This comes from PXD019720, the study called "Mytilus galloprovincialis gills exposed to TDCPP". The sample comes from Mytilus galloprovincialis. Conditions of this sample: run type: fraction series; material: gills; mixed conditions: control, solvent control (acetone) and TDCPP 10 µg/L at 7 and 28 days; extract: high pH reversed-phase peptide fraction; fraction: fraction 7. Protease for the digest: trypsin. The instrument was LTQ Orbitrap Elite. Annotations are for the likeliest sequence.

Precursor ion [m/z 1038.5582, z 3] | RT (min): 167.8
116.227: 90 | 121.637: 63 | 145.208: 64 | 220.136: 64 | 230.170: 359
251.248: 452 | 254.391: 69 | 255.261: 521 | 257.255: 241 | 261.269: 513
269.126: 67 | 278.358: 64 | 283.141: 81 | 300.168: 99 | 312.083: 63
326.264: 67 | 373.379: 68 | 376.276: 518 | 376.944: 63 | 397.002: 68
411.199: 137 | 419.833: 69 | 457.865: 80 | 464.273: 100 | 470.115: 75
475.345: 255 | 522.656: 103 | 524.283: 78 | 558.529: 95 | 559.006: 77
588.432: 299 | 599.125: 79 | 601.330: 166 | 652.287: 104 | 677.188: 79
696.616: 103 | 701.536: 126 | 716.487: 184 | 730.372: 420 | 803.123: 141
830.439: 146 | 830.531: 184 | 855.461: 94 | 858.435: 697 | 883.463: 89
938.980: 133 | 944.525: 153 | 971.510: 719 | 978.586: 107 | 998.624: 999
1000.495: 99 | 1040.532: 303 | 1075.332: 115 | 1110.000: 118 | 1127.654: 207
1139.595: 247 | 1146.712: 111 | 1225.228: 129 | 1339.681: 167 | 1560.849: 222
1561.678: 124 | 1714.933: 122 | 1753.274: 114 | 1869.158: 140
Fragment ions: 376.28 y1 | 475.35 y2 | 588.43 y3 | 716.49 y4 | 830.53 y5 | 998.62 y7 | 1127.65 y8 | 1560.85 y12 | 464.27 b2 | 601.33 b3 | 730.37 b4 | 858.44 b5 | 971.51 b6 | 1040.53 b7 | 1139.60 b8 | 1339.68 b10 | 830.44 a5 | 283.14 internal-PAN | 411.20 internal-PANQ | 524.28 internal-PANQL | 230.17 intact tag
Possible identities:
  [TMT6plex]-AYHEQLS[Dehydrated]VAEITNATFEPANQLVK[TMT6plex] [0.85]
  anything else [0.15]
PTMs: a TMT 6/10/11-plex tag on the N-terminus, dehydration on S7 and a TMT 6/10/11-plex tag on K24 | Calculated monoisotopic mass: 3112.6599 Da | Intensity explained: 55% | Bond coverage: 16 of 23 | Protein match: Uncharacterized protein (MGAL_10B059494, A0A8B6EB88) | Position in protein: 238-261 | Species: Mytilus galloprovincialis | Residues whose order the peaks leave open: A1-Y2, A9-E10, I11-T12, N13-F16, P18-A19